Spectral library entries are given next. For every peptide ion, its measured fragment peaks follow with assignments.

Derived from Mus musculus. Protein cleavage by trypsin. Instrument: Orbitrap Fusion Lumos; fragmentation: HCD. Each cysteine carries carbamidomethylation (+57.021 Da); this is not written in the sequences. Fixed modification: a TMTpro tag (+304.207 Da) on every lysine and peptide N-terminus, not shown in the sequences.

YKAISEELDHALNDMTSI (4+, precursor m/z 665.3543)
104.053 (49) M immonium
110.071 (88) H immonium
136.076 (70) Y immonium
161.092 (29)
171.077 (48)
173.129 (191)
178.256 (88)
178.266 (81)
189.087 (50)
201.124 (45) y2-H2O
219.134 (354) y2
230.171 (82)
284.161 (35)
305.215 (50) whole tag
323.225 (215)
388.288 (53)
451.321 (210)
461.304 (29)
551.258 (36)
552.370 (50)
553.650 (36)
589.670 (106)
590.004 (190)
596.373 (65)
599.002 (139) b10+++
599.336 (240) b10+++ M+1
613.350 (59)
613.684 (99)
615.856 (44)
617.011 (32)
622.681 (168) b11+++
623.016 (378)
647.443 (36)
651.383 (41)
660.376 (30) b12+++
660.710 (115)
667.414 (54)
698.390 (54) b13+++
698.723 (122) b13+++ M+1
715.414 (29) b7++
715.915 (60)
731.061 (96)
736.734 (272) b14+++
737.067 (1000)
771.958 (42) b8++
780.746 (75)
802.421 (27)
803.085 (35)
807.413 (31)
808.426 (97)
814.765 (28)
820.442 (31)
829.471 (172) b9++
829.971 (312) b9++ M+1
856.458 (34)
898.000 (39) b10++
898.502 (86)
933.521 (39) b11++
934.019 (54) b11++ M+1
943.981 (49)
990.559 (28)
1026.030 (32)
1026.533 (54)
1027.035 (79)
Probability correct: 99%

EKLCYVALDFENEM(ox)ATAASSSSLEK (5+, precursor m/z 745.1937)
102.055 (32) E immonium
120.081 (41) F immonium
136.076 (72) Y immonium
157.061 (58)
173.128 (117) internal SL-CO
178.258 (46)
201.123 (49) internal SL
215.139 (38) internal LE-CO
226.082 (52) internal EN-H2O
230.170 (76)
243.134 (42) internal LE
244.093 (31) internal EN
281.680 (101) y2-H2O++
305.215 (82) whole tag
388.288 (44)
433.783 (52) b2++
450.318 (42)
451.320 (804) y1
490.325 (103) b3++
524.836 (88)
539.860 (30)
562.352 (176) y2-H2O
570.341 (228) b4++
579.361 (54)
580.363 (1000) y2
637.875 (52)
651.873 (354) b5++
687.408 (31)
693.447 (137) y3
700.905 (35)
701.407 (372) b6++
736.424 (34)
736.926 (379) b7++
774.076 (41)
776.743 (35)
780.481 (62) y4
782.749 (148)
792.080 (48)
793.468 (127) b8++
810.428 (48)
814.086 (40)
816.432 (180)
819.760 (147)
825.432 (31)
825.764 (259)
832.481 (61)
834.106 (38)
843.439 (192)
849.441 (120)
850.981 (304) b9++
867.118 (31)
873.121 (227)
896.129 (128)
902.131 (79)
919.135 (54)
924.518 (54) b10++
925.138 (44)
948.148 (34)
977.161 (35)
989.036 (111) b11++
1046.059 (50) b12++
1110.581 (60) b13++
1160.598 (30)
1161.103 (117)
Probability correct: 90%

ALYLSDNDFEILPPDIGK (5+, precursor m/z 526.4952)
101.156 (27)
104.254 (25)
115.580 (32)
120.081 (79) F immonium
120.340 (35)
124.906 (33)
136.076 (57) Y immonium
136.906 (34)
157.957 (36)
178.261 (1000)
207.458 (43)
209.047 (41)
260.258 (42)
261.005 (43)
310.140 (127) internal PPD
328.390 (47)
329.346 (47)
332.973 (44)
359.424 (45)
376.253 (60) b1
387.548 (53)
451.323 (76) y1
465.782 (220) y6++
489.336 (186) b2
508.341 (233) y2
621.431 (54) y3
652.399 (201) b3
693.553 (56)
746.132 (61)
765.485 (100) b4
831.461 (51) y12++
1013.183 (57)
1206.826 (51)
1412.365 (49)
1676.927 (59)
Probability correct: 99%

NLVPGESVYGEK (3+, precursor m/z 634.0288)
110.071 (16)
120.081 (13)
136.076 (169) Y immonium
155.082 (64) internal PG
159.113 (12)
178.256 (19)
178.266 (13)
185.165 (35) internal LV-CO
213.160 (22) internal LV
221.092 (34) internal YG
230.171 (50)
235.144 (16)
238.119 (12)
254.150 (15) internal VPG
256.093 (16) internal GES-H2O
256.130 (29)
274.104 (15) internal GES
281.680 (13) y2-H2O++
284.124 (174) internal PGE
305.215 (30) whole tag
316.209 (12)
323.172 (18)
343.160 (12)
350.135 (12) internal YGE
353.146 (249)
371.156 (131) internal PGES
388.289 (21)
418.299 (11)
419.258 (93) b1
424.220 (33)
442.230 (31)
451.320 (220) y1
452.214 (56)
470.225 (15) internal PGESV
504.347 (50) a2
531.339 (14)
532.342 (361) b2
544.318 (16)
562.352 (17) y2-H2O
570.307 (45)
580.363 (123) y2
603.416 (88) a3
614.383 (18) b3-NH3
619.372 (22) y3-H2O
630.408 (45)
631.411 (1000) b3
636.383 (20)
637.385 (428) y3
772.916 (34)
785.486 (16) b5
799.445 (16)
800.449 (331) y4
808.430 (13)
871.979 (13)
899.521 (19) y5
914.530 (39) b6
983.550 (142) b7-H2O
986.549 (18) y6
1001.561 (75) b7
1013.438 (16)
1072.636 (11) a8
1082.620 (15) b8-H2O
1100.630 (29) b8
1269.671 (12) y9
Probability correct: 99%